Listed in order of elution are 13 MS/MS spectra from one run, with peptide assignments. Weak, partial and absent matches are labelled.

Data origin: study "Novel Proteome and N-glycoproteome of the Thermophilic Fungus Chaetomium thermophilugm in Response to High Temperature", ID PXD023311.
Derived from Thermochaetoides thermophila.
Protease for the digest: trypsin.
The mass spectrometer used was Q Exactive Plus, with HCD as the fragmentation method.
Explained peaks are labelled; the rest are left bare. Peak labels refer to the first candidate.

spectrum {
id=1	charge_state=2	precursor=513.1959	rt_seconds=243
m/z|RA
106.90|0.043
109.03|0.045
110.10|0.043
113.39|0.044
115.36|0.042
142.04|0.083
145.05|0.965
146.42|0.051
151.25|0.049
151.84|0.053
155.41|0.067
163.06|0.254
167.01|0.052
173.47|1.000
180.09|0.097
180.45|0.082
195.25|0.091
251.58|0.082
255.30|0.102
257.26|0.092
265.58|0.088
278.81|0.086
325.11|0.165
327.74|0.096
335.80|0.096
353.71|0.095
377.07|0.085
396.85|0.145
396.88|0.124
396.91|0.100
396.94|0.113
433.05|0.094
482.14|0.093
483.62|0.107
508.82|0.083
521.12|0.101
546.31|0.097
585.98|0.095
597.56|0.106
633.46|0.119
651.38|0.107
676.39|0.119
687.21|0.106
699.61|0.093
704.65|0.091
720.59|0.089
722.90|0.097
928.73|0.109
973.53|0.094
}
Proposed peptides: no reliable match
Measured neutral mass: 1024.377 Da

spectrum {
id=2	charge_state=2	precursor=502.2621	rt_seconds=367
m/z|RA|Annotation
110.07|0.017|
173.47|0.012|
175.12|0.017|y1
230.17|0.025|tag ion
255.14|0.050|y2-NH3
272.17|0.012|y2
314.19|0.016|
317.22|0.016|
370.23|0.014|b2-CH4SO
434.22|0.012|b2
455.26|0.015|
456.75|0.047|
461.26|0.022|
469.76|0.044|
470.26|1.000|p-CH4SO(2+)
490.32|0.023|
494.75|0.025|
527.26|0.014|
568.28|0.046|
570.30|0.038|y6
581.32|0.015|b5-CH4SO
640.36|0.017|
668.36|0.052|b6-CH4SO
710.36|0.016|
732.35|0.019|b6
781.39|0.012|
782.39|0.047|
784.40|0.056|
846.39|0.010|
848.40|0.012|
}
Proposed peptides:
#1 [TMT6plex]-GM[Oxidation]PGGSPR: highly likely
PTMs: a TMT 6/10/11-plex tag on the N-terminus and oxidation on M2
Chemical formula: C38[13C]4H71N12[15N]O13S
Calculated monoisotopic mass: 1002.5120 Da
Error: -2.3 ppm
Backbone bonds with an ion: 3 of 7
Measured neutral mass: 1002.510 Da

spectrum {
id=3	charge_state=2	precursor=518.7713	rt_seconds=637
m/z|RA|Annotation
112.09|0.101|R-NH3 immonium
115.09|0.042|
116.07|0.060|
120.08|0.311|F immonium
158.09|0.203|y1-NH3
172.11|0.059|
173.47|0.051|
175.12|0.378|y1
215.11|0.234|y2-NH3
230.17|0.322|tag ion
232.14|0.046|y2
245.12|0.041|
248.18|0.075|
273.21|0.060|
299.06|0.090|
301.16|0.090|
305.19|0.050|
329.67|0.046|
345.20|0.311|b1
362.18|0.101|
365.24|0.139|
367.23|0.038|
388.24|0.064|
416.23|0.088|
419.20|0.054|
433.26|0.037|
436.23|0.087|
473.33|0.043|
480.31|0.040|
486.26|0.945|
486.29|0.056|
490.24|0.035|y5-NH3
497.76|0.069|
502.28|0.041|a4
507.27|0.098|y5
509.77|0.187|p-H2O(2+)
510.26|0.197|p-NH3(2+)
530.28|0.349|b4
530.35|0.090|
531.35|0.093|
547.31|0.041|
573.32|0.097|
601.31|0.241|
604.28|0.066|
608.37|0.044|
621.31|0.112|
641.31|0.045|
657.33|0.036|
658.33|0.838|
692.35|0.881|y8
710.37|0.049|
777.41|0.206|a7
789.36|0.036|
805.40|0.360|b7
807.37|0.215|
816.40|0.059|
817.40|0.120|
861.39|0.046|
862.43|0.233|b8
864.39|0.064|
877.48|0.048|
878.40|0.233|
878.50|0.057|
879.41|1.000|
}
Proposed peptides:
#1 [TMT6plex]-DGAGGFAGR: less likely
#2 [TMT6plex]-DAGGGFAGR: less likely
The peaks leave doubt about the order of one residue pair.
Measured neutral mass: 1035.528 Da

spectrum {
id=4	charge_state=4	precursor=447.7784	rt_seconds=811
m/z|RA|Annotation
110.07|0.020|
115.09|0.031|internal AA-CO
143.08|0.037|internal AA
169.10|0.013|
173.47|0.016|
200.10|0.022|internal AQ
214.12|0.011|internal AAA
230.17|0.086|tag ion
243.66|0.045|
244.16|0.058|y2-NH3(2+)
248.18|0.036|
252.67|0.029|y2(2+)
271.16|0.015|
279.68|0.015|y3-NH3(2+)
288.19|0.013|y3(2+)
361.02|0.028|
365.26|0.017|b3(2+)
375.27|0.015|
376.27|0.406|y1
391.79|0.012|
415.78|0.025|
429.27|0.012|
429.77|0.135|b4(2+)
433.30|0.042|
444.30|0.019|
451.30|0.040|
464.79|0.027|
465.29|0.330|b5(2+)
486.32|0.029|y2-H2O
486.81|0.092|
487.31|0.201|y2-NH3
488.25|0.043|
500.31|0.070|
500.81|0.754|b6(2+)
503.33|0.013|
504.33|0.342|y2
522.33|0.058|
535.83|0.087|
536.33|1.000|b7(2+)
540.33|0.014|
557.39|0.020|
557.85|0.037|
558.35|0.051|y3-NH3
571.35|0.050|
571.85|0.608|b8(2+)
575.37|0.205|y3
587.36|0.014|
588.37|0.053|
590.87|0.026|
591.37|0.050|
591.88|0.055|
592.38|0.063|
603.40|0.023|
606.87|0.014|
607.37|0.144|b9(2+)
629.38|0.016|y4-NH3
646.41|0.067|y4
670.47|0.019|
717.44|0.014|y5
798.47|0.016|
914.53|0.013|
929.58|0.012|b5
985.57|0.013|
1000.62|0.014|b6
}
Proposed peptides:
#1 [TMT6plex]-K[TMT6plex]AAEAAAAAAQK[TMT6plex]: almost certain
PTMs: a TMT 6/10/11-plex tag on the N-terminus, a TMT 6/10/11-plex tag on K1 and a TMT 6/10/11-plex tag on K12
Chemical formula: C70[13C]12H141N18[15N]3O22
Calculated monoisotopic mass: 1787.0874 Da
Error: -1.6 ppm
Backbone bonds with an ion: 9 of 11
Measured neutral mass: 1787.084 Da

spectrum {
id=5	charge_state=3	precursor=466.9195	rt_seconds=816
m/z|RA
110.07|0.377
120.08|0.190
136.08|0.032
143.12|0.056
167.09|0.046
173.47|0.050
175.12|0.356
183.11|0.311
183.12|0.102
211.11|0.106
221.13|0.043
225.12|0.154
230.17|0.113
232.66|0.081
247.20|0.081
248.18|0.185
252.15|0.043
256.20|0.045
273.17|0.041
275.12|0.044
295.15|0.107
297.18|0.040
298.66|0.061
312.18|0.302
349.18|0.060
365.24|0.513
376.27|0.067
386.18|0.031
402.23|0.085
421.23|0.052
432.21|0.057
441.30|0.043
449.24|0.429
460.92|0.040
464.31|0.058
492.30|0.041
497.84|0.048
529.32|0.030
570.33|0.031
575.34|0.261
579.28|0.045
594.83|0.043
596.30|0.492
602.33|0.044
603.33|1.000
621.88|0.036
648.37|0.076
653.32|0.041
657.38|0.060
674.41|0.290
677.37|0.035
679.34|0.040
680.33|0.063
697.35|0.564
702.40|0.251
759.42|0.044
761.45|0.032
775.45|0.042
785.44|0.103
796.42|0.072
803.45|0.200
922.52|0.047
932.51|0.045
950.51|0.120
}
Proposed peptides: no reliable match
Measured neutral mass: 1397.737 Da

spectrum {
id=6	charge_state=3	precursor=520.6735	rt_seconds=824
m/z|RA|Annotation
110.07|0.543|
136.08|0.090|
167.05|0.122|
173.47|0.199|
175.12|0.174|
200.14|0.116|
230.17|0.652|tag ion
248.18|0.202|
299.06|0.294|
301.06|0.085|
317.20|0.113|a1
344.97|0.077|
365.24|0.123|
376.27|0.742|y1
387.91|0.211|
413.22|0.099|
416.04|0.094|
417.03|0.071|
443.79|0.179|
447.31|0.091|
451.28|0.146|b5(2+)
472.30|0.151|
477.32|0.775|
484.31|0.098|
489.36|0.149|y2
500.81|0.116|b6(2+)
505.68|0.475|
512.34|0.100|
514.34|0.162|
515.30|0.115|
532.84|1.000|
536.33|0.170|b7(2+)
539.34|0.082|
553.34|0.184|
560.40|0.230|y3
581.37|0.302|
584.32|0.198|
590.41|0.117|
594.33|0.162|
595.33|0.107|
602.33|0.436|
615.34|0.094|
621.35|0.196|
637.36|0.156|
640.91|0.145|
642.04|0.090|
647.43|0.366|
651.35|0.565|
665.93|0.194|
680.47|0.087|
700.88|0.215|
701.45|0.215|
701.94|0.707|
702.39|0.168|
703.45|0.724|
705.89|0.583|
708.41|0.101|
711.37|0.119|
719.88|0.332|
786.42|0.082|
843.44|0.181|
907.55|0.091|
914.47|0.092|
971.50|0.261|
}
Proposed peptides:
#1 [TMT6plex]-DK[TMT6plex]GAAVAIK[TMT6plex]: about even
Measured neutral mass: 1558.999 Da
Another precursor seems to contribute: [TMT6plex]-SPTSPSGAGLTK[TMT6plex]/3 at m/z 520.97, with y2 477.32, y3 590.41, b4 602.33, y4 647.43, b6 786.42, b7 843.44, b8 914.47, b9 971.50

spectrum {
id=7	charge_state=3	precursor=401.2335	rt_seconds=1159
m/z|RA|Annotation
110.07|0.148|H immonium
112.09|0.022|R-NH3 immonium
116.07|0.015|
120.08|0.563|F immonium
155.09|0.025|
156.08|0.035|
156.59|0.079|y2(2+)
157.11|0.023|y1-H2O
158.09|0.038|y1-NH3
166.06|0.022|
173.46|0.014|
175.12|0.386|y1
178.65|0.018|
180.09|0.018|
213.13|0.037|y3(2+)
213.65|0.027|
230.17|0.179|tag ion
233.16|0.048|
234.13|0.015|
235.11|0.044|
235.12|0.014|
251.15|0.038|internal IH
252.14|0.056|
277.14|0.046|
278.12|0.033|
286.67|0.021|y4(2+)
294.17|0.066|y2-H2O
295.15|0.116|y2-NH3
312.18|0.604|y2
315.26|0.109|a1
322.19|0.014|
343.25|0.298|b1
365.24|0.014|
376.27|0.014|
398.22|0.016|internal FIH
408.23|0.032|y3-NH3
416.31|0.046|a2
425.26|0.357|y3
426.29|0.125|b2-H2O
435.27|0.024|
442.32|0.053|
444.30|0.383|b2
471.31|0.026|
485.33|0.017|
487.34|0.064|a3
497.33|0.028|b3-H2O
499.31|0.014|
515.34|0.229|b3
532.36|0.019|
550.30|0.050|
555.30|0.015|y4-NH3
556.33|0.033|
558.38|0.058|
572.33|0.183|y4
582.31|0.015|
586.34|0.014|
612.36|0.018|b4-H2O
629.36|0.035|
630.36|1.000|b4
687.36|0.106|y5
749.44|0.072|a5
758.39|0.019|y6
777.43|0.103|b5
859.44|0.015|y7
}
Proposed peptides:
#1 [TMT6plex]-LTADFIHR: almost certain
PTMs: a TMT 6/10/11-plex tag on the N-terminus
Chemical formula: C52[13C]4H89N14[15N]O14
Calculated monoisotopic mass: 1200.6818 Da
Error: -2.6 ppm
Backbone bonds with an ion: 7 of 7
Measured neutral mass: 1200.679 Da

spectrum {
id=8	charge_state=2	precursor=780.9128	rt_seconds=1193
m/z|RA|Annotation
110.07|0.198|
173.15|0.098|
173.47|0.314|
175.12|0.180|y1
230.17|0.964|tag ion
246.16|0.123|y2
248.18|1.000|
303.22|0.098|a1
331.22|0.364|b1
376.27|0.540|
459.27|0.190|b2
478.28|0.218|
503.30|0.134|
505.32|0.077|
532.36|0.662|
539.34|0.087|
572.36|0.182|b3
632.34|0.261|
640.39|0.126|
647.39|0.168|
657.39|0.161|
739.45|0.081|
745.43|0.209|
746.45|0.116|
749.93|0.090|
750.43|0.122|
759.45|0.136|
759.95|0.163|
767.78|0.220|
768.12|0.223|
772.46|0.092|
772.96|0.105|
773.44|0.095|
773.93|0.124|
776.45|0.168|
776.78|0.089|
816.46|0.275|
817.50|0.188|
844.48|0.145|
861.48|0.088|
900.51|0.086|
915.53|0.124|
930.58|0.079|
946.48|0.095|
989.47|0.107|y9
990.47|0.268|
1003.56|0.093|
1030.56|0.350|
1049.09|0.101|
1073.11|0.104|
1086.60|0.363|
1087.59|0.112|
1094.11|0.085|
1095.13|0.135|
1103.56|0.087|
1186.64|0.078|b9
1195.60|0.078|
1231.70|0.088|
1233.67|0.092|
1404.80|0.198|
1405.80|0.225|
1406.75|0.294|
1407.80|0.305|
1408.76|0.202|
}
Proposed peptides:
#1 [TMT6plex]-TQLPVMSEAEAR: more likely than not
Measured neutral mass: 1559.811 Da

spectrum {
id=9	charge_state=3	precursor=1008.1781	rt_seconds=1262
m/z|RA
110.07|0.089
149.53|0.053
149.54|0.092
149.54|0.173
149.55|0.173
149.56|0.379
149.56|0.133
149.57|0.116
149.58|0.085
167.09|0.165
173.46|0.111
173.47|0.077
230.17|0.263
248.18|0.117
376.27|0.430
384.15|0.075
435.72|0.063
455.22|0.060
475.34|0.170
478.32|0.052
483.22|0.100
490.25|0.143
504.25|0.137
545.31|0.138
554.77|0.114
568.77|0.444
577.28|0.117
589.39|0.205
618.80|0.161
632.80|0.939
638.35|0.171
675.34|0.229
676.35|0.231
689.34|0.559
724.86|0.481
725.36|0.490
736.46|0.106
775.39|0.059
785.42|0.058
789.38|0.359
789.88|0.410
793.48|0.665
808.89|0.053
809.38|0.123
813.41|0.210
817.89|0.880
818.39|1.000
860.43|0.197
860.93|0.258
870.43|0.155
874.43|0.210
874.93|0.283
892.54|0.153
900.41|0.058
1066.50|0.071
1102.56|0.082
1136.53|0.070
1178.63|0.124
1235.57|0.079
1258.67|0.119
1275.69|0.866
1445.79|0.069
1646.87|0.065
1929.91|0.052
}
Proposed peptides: no confident match
Measured neutral mass: 3021.512 Da

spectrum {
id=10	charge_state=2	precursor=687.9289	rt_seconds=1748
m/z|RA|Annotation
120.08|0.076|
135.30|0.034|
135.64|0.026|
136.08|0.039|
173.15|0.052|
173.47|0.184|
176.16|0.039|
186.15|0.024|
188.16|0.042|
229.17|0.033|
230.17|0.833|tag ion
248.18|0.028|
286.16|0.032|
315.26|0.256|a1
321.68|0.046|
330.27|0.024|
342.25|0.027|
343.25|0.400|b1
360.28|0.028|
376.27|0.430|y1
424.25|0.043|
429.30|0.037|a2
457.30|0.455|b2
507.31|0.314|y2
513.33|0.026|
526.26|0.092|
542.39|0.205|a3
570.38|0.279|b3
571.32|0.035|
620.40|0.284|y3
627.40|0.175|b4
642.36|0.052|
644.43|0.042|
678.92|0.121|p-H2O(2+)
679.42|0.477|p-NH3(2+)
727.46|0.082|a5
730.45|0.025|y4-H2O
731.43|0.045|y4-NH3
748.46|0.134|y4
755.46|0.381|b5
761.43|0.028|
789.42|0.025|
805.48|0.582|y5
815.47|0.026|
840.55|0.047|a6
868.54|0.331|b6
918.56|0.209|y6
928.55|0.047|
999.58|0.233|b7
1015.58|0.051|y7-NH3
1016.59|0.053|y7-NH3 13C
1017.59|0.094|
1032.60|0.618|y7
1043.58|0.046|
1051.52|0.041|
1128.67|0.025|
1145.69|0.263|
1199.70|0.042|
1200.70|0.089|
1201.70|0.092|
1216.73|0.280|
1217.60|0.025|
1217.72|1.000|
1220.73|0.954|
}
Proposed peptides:
#1 [TMT6plex]-LNLGQLMK[TMT6plex]: almost certain
PTMs: a TMT 6/10/11-plex tag on the N-terminus and a TMT 6/10/11-plex tag on K8
Chemical formula: C56[13C]8H113N13[15N]2O15S
Calculated monoisotopic mass: 1373.8470 Da
Error: -2.8 ppm
Backbone bonds with an ion: 7 of 7
Measured neutral mass: 1373.843 Da

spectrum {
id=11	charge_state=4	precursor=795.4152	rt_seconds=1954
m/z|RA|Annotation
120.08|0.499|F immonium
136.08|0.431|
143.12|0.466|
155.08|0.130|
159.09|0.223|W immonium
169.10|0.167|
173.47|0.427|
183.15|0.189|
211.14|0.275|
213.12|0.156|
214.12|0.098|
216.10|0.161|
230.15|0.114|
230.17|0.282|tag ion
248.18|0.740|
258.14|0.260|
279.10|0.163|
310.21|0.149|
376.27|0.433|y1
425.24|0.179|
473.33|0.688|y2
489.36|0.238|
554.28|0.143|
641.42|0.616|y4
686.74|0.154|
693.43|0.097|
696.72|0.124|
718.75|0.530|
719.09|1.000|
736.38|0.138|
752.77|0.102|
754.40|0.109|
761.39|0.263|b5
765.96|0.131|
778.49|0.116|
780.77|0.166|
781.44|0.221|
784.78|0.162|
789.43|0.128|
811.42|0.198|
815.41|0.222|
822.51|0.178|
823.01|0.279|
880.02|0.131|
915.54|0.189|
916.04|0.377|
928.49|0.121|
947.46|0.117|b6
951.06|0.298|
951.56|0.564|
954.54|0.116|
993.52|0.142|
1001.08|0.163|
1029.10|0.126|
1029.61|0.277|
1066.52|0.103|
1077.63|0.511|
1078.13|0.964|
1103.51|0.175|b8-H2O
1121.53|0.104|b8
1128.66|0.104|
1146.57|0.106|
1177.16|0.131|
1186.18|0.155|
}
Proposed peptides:
#1 [TMT6plex]-STLDDWSSFASQPIVPSASGGFAPAPK[TMT6plex]: about even
Measured neutral mass: 3177.632 Da

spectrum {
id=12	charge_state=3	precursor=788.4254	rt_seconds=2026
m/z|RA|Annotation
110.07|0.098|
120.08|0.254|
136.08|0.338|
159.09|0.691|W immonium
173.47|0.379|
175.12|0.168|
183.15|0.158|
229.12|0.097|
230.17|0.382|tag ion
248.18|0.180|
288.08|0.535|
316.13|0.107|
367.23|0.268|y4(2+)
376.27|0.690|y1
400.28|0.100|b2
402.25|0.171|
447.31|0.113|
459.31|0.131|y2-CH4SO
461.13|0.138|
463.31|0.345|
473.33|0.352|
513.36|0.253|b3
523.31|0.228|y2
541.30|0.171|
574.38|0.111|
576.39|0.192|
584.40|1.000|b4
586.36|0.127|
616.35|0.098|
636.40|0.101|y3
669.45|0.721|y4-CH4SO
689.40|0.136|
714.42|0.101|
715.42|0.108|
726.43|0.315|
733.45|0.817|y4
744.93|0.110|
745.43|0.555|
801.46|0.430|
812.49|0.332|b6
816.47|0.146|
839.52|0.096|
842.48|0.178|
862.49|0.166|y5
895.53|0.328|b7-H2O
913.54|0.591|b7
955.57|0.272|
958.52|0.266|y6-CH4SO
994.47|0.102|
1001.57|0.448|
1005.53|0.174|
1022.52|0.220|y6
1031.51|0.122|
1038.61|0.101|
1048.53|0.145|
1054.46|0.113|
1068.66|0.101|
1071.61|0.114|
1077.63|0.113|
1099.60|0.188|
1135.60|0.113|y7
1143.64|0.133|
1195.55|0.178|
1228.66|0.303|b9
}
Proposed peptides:
#1 [TMT6plex]-GILAPMTWEIC[Carbamidomethyl]EPLM[Oxidation]K[TMT6plex]: almost certain
PTMs: a TMT 6/10/11-plex tag on the N-terminus, carbamidomethylation on C11, oxidation on M15 and a TMT 6/10/11-plex tag on K16
Chemical formula: C101[13C]8H177N21[15N]2O28S3
Calculated monoisotopic mass: 2362.2505 Da
Error: +1.7 ppm
Backbone bonds with an ion: 12 of 15
Measured neutral mass: 2362.254 Da

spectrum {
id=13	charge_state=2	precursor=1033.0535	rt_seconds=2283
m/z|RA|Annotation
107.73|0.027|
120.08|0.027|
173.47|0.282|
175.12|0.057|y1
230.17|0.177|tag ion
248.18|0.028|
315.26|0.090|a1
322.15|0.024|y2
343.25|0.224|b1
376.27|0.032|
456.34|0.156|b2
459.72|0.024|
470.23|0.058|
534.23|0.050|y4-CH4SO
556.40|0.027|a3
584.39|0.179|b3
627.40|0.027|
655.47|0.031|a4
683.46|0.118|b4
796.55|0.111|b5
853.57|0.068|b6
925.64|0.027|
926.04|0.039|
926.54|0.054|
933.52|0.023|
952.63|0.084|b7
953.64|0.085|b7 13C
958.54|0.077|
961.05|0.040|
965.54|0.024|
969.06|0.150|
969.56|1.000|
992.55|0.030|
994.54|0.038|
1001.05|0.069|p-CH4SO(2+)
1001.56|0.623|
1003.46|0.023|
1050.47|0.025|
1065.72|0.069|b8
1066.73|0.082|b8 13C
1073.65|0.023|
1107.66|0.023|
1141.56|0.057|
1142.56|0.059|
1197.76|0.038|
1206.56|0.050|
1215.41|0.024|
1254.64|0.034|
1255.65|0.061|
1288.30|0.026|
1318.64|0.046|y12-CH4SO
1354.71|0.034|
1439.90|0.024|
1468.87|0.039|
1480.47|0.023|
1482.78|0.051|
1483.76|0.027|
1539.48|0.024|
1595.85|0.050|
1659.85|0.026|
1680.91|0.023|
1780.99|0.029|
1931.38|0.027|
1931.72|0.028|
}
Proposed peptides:
#1 [TMT6plex]-LIQVLGVLMGVDM[Oxidation]EM[Oxidation]R: about even
#2 [TMT6plex]-LIQVLGVLM[Oxidation]GVDMEM[Oxidation]R: about even
The site of the modification is ambiguous.
Measured neutral mass: 2064.092 Da